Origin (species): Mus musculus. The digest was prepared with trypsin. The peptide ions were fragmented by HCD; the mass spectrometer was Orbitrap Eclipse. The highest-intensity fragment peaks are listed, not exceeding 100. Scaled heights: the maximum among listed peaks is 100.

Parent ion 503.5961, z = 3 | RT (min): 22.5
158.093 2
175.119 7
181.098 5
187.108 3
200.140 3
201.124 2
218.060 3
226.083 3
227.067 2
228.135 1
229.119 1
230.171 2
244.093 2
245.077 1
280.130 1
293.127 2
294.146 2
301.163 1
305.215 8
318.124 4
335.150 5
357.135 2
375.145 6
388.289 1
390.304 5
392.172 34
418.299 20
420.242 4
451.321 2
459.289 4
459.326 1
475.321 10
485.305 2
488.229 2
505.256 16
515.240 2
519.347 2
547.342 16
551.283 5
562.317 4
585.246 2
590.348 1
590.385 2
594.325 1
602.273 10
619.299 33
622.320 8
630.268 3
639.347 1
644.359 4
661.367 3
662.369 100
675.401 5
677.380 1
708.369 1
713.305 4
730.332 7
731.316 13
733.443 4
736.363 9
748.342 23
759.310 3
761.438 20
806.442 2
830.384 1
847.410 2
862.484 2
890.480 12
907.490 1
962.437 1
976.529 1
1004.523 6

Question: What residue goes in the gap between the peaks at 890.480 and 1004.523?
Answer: Subtraction gives 114.043, which matches the residue mass of asparagine (N) (114.043).

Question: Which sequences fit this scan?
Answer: {"[+304.2071]-LEDVENLGC[+57.0215]R": "very high"}

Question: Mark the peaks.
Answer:
  175.119 y1
  335.150 y2
  392.172 y3
  505.256 y4
  619.299 y5
  748.342 y6
  847.410 y7
  962.437 y8
  418.299 b1
  547.342 b2
  662.369 b3
  761.438 b4
  890.480 b5
  1004.523 b6
  158.093 y1-NH3
  318.124 y2-NH3
  375.145 y3-NH3
  488.229 y4-NH3
  602.273 y5-NH3
  730.332 y6-H2O
  731.316 y6-NH3
  830.384 y7-NH3
  644.359 b3-H2O
  390.304 a1
  519.347 a2
  733.443 a4
  862.484 a5
  976.529 a6
  200.140 int(NL-CO)
  201.124 int(VE-CO)
  218.060 int(GC[+57.0215])
  226.083 int(EN-H2O)
  227.067 int(ED-H2O)
  228.135 int(NL)
  229.119 int(VE)
  244.093 int(EN)
  245.077 int(ED)
  305.215 cleaved tag

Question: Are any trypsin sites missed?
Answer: No missed cleavages.

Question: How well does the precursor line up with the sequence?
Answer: The computed m/z is 503.5948; the error is therefore +2.6 ppm.